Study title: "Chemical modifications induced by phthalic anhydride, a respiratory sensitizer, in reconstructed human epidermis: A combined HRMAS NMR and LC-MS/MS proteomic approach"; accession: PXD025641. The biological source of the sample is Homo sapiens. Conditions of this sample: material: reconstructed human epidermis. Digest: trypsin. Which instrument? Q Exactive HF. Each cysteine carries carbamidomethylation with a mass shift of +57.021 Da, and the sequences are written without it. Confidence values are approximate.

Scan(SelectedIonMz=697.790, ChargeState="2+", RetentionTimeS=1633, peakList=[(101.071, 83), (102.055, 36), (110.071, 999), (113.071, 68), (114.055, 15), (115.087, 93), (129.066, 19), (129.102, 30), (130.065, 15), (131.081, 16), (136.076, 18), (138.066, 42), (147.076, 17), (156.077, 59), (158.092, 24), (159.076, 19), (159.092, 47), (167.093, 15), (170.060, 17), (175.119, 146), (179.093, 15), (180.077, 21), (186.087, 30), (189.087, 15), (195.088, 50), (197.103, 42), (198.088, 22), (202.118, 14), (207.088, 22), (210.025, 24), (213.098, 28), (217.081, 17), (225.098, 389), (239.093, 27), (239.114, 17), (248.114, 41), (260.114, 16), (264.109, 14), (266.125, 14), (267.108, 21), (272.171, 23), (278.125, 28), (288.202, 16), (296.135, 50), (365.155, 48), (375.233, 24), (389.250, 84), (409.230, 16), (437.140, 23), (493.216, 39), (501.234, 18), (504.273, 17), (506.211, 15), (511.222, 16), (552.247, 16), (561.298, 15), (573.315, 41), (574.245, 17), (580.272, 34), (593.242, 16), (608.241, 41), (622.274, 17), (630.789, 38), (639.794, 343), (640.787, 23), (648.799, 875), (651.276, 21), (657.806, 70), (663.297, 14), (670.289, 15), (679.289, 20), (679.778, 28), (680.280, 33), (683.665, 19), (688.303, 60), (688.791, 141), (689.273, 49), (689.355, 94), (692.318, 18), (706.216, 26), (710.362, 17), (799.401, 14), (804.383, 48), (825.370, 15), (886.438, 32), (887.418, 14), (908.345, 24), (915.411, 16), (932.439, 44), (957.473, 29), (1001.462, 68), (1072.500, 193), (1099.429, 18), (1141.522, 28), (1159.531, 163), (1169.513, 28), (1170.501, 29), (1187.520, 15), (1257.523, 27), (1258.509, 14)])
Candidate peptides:
1. HSAS[+79.9663]QDGQDTIR (confidence 0.99)
PTMs: phosphorylation on S4 | Intensity explained: 67% | Source protein: Filaggrin (FLG, P20930) | Taxon: Homo sapiens | Observed mass: 1393.565 Da | Stretches of unproven order: G7-Q8
Interpreted peaks: 175.119 = y1, 288.202 = y2, 389.250 = y3, 504.273 = y4, 689.355 = y6, 804.383 = y7, 932.439 = y8, 1099.429 = y9, 1257.523 = y11, 225.098 = b2, 296.135 = b3, 706.216 = b6, 158.092 = y1-NH3, 915.411 = y8-NH3, 1001.462 = y9-H3PO4, 501.234 = y9-H3PO4++, 1072.500 = y10-H3PO4, 1159.531 = y11-H3PO4, 580.272 = y11-H3PO4++, 207.088 = b2-H2O, 278.125 = b3-H2O, 365.155 = b4-H3PO4, 493.216 = b5-H3PO4, 608.241 = b6-H3PO4, 437.140 = b8-H2O++, 908.345 = b9-H3PO4, 197.103 = a2, 648.799 = precursor-H3PO4++, 688.791 = precursor-H2O++, 689.273 = precursor-NH3++, 131.081 = int(SA-CO), 159.076 = int(SA), 186.087 = int(GQ), 189.087 = int(DT-CO), 217.081 = int(DT), 101.071 = immonium Q, 110.071 = immonium H